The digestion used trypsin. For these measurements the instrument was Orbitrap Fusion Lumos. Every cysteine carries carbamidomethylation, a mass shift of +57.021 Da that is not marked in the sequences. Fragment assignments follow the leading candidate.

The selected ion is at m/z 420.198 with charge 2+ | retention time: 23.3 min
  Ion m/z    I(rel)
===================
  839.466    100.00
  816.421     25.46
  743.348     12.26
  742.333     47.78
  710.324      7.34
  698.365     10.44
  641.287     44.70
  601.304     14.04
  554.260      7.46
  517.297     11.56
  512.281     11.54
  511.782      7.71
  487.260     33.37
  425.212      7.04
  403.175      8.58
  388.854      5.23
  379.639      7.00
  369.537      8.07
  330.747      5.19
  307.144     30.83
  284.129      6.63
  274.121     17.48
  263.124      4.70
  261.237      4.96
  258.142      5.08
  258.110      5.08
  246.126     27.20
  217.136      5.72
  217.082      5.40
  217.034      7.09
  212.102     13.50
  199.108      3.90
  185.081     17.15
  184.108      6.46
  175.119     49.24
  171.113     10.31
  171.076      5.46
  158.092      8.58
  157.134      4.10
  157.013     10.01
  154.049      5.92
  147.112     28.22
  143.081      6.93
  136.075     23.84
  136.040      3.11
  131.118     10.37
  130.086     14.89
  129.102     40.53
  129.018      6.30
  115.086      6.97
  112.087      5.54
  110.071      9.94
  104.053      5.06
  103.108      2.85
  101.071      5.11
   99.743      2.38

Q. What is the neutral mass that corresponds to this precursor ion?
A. The neutral mass is 838.381 Da, from (m/z − 1.00728) × 2.

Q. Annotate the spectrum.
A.
y1	175.119
y6	742.333
y5	641.287
imm(Y)	136.075
a2	171.113
y1-NH3	158.092
y4	554.260
y3	425.212
imm(R-NH3)	112.087
a3	258.142
b2	199.108

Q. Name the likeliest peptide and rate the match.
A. PTSEYSR
Confidence: 0.98

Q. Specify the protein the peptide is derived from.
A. Uncharacterized protein (g.28025, A0A1B6EZP3, Cuerna arida), residues 36 to 42; the same sequence is also encoded elsewhere (other genes: 1).

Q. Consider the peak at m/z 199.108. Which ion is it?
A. m/z 199.108 represents b2, namely the first 2 residues (PT), charge 1+.

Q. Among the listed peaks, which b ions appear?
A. b2.

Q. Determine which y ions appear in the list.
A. y1, y3, y4, y5 and y6.